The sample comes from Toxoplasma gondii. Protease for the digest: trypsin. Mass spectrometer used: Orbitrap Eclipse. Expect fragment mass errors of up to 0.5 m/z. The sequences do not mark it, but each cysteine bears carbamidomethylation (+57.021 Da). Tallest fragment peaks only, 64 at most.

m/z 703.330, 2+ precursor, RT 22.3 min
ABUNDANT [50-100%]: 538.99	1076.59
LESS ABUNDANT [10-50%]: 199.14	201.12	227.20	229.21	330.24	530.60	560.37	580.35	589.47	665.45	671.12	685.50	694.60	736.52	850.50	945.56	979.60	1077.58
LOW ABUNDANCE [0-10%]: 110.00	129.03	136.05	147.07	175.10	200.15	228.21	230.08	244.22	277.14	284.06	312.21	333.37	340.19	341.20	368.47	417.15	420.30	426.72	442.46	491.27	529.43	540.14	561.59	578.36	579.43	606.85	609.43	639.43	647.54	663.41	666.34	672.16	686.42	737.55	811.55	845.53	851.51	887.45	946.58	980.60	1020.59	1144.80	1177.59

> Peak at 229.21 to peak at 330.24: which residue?
That is a gap of 101.03, so it matches threonine (T) (residue mass 101.05).

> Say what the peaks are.
y1 = 175.10, a2 = 201.12, b2 = 229.21, b3-H2O = 312.21, b3 = 330.24, y4 = 420.30, y5 = 491.27, y11²⁺ = 538.99, y6-H2O = 560.37, y6 = 578.36, y12-H2O²⁺ = 580.35, y12²⁺ = 589.47, y7 = 665.45, y7 iso1 = 666.34, precursor-H2O²⁺ = 694.60, y8 = 736.52, y8 iso1 = 737.55, b8-NH3 = 811.55, y9 = 850.50, y9 iso1 = 851.51, a9 = 887.45, y10 = 979.60, y10 iso1 = 980.60, y11 = 1076.59, y11 iso1 = 1077.58, y12 = 1177.59

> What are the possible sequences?
DLTPENASSASGTR
Certainty: 99%

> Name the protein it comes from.
Uncharacterized protein (TGME49_216890, S8GB98), residues 976 to 989.

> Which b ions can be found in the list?
b2 and b3.